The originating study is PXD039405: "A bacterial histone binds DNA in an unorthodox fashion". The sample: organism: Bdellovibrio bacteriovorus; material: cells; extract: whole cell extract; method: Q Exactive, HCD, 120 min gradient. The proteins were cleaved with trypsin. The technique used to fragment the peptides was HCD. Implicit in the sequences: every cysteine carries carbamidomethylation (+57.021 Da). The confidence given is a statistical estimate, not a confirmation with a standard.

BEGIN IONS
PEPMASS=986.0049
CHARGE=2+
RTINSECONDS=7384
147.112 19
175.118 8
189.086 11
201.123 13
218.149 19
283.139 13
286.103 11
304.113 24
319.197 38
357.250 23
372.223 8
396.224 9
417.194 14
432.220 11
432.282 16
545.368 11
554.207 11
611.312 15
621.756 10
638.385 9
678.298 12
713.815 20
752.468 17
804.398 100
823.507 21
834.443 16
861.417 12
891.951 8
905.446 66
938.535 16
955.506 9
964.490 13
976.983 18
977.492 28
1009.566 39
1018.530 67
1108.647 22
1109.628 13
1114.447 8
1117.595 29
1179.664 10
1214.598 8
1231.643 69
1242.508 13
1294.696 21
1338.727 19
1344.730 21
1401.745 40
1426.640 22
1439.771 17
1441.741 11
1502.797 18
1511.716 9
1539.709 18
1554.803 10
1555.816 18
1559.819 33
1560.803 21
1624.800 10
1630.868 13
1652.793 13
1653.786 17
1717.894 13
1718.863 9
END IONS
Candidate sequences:
  TSLDLM(+15.99)DAVADAPIGQPIK	85%
  TSDLLM(+15.99)DAVADAPIGQPIK	10%
Molecular formula: C85H143N21O30S
Monoisotopic mass: 1970.0030 Da
Error: -4.0 ppm
Backbone bonds with an ion: 12 of 18
Taxon: Bdellovibrio bacteriovorus
Neutral mass: 1969.995 Da
Marked peaks (top candidate):
| m/z | ion |
|---|---|
| 147.112 | y(1) |
| 189.086 | b(2) |
| 283.139 | internal-GQP |
| 357.250 | y(3) |
| 396.224 | internal-PIGQ |
| 417.194 | b(4) |
| 638.385 | y(6)-NH3 |
| 752.468 | y(7) |
| 823.507 | y(8) |
| 891.951 | y(17)^2 |
| 938.535 | y(9) |
| 977.492 | precursor-NH3^2 |
| 1009.566 | y(10) |
| 1108.647 | y(11) |
| 1179.664 | y(12) |
| 1294.696 | y(13) |
| 1441.741 | y(14) |
| 1554.803 | y(15) |
| 1555.816 | y(15)+i |
| 1652.793 | y(16)-NH3 |
| 1653.786 | y(16)-NH3+i |